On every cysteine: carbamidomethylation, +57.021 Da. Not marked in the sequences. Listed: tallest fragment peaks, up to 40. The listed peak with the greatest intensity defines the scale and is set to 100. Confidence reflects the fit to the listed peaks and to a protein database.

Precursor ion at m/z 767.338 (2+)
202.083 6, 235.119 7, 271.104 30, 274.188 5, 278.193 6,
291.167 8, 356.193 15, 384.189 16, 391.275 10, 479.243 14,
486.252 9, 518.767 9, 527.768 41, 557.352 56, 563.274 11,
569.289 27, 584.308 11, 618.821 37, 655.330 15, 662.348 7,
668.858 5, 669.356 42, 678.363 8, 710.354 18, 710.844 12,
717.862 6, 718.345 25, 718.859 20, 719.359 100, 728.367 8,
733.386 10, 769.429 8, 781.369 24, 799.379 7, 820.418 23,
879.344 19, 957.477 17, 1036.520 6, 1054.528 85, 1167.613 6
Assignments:
391.28: y3 +PLR(+6.02)
655.33: y5 +PS(+79.97)
486.25: b4
879.34: b7 +T(+79.97)PD
557.35: y5-H3PO4
769.43: y7-H3PO4
569.29: b5-H3PO4
781.37: b7-H3PO4
718.35: p-H3PO4++
Sequences that fit:
#1 AR(+6.02)HDT(+79.97)PDPS(+79.97)PLR(+6.02) (probable)
PTMs: a heavy SILAC label on R2, phosphorylation on T5, phosphorylation on S9 and a heavy SILAC label on R12
Elemental formula: C45[13C]12H94N20O25P2
Explained intensity: 24%
Cleavages seen: 3 of 11
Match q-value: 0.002
Protein match: BUD13 homolog (BUD13, Q9BRD0)
Order not shown by the fragments: A1-D4, T5-D7, P8-S9, P10-R12

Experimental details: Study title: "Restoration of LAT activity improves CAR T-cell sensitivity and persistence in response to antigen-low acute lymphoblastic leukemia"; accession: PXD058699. Taxonomy: Homo sapiens. The enzyme used for digestion was trypsin. Fragmentation by HCD; spectra measured on Q Exactive HF-X.